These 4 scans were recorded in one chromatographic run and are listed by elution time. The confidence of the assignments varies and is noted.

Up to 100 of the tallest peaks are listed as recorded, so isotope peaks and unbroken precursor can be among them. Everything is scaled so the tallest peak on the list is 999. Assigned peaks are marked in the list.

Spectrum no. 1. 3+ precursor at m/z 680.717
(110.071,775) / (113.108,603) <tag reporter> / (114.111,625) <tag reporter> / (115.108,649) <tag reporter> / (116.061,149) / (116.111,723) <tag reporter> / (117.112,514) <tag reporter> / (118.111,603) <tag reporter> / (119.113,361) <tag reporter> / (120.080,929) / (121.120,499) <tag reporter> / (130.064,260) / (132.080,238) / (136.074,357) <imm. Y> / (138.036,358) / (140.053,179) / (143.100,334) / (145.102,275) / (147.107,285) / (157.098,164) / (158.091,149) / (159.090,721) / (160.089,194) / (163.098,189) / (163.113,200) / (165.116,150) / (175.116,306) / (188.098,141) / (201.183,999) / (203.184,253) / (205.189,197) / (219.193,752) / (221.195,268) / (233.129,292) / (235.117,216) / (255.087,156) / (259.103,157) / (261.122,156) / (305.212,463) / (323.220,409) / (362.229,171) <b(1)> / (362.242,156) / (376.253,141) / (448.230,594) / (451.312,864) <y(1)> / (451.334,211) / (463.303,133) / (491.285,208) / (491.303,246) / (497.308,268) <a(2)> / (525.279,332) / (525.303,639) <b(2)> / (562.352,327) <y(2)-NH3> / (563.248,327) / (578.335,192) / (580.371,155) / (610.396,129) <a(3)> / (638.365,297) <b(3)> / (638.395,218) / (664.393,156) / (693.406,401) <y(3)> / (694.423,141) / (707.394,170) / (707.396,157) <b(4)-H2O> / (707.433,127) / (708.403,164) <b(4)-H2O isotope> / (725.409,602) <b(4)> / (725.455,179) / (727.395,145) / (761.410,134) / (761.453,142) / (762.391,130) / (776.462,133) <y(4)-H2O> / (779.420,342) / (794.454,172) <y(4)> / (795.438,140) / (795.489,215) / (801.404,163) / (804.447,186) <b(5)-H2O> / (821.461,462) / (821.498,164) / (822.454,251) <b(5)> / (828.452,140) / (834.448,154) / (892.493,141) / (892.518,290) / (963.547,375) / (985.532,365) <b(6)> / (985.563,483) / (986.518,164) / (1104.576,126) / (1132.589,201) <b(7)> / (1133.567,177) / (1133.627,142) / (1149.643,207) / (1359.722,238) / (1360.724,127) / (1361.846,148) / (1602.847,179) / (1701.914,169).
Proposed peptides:
- (itraq8)-GYISPYFITNQK(itraq8) picked at isotope +1: 0.80
- (itraq8)-GYISPYFITDQK(itraq8): 0.10
The fragments do not clearly separate these candidates.

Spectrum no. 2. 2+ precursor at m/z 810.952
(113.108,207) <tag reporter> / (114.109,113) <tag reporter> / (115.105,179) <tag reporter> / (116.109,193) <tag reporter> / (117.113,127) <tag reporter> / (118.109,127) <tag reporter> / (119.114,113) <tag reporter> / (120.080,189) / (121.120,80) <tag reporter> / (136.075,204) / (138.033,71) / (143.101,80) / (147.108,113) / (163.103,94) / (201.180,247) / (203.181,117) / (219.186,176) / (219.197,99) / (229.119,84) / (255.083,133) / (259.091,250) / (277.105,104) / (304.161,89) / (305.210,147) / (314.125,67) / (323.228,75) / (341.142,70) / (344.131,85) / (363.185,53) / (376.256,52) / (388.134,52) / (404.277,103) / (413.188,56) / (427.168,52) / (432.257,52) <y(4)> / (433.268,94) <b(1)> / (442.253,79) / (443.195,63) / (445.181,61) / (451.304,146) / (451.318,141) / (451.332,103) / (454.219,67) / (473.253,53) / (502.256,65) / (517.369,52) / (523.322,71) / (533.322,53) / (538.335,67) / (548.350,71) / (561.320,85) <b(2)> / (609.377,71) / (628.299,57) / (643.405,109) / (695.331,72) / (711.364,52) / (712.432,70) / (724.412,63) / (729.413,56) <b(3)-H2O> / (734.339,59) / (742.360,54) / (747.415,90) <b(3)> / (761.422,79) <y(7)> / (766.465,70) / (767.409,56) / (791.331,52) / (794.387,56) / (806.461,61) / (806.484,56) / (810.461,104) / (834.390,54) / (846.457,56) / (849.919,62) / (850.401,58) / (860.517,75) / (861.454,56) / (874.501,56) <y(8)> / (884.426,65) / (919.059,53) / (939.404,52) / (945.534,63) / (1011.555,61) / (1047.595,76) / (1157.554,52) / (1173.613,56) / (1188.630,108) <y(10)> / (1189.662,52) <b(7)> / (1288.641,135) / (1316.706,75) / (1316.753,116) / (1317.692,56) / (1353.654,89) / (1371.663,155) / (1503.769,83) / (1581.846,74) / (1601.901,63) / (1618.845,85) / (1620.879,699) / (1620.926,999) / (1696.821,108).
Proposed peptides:
- (itraq8)-QQWLLSELSGR: 0.90
Share of listed intensity explained: 17%
Order not fixed by the main ion series: L5-E7, L8-R11

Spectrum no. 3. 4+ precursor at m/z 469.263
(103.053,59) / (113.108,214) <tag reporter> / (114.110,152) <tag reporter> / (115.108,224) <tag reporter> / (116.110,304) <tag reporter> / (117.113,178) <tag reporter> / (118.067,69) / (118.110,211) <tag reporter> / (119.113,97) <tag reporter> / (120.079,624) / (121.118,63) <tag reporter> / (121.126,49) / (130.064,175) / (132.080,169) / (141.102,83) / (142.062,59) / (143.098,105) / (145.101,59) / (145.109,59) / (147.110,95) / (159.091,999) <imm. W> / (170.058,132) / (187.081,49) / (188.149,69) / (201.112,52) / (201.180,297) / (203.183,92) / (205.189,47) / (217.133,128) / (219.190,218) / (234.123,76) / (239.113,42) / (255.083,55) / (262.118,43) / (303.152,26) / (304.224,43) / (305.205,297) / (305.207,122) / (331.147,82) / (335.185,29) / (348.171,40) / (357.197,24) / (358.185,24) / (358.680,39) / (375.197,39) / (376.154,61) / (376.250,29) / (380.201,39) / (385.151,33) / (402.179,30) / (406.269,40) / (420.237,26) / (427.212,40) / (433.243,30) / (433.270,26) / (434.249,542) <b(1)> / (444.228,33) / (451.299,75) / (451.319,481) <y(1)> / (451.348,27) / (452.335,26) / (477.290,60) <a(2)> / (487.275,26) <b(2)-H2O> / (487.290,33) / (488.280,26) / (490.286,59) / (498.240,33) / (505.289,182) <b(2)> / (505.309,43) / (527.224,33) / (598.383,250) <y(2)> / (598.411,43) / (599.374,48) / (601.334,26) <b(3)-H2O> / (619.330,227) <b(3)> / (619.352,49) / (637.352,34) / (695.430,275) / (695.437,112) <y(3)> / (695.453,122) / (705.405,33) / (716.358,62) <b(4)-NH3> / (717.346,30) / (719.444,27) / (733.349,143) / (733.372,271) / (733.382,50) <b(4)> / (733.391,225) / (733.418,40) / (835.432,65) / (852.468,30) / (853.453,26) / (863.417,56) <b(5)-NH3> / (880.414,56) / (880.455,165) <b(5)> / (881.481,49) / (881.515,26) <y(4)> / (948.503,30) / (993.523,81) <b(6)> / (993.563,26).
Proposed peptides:
- (itraq8)-EANNFLWPFK(itraq8): 0.99
Share of listed intensity explained: 44%
Order not fixed by the main ion series: none

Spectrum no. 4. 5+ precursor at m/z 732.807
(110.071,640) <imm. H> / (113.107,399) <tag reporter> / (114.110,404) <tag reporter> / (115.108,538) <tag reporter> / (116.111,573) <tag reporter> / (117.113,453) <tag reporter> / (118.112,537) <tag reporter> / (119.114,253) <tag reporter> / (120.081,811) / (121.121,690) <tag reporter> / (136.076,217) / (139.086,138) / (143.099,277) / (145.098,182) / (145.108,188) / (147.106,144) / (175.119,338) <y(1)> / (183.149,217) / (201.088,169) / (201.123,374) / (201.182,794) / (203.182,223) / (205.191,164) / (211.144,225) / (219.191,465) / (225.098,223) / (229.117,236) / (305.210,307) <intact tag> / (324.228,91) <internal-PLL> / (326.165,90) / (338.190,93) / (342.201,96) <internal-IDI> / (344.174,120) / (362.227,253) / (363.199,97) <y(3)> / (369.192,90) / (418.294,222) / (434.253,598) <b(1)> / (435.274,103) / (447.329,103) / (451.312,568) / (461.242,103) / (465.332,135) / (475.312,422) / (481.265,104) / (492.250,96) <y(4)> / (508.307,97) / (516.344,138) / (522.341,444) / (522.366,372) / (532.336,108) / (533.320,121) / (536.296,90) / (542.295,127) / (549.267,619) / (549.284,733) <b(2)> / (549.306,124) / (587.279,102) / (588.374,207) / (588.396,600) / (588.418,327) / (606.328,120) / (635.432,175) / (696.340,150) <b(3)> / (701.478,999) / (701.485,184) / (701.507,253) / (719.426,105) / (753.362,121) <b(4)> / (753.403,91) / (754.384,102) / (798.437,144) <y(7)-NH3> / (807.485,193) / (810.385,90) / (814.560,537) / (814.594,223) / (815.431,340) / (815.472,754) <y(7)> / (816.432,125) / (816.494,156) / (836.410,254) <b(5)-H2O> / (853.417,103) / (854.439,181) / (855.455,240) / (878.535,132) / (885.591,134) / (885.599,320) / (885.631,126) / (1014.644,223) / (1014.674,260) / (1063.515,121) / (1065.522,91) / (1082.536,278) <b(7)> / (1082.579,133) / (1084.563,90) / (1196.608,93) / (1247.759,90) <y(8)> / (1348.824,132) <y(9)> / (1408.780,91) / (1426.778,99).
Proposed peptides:
- (itraq8)-EDFGTIDILVHSLANGPEVTK(itraq8)PLLETSR: 0.90
Share of listed intensity explained: 34%
Order not fixed by the main ion series: T5-D7, I8-V19, P22-L24, T26-S27

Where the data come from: The sample under study is from Arachis hypogaea. The sample: run type: fraction series; material: shell; extract: high-pH reversed-phase peptide fraction; itraq channels: mixed treatment conditions. The peptides come from proteins digested with trypsin. The peptides were measured on TripleTOF 5600.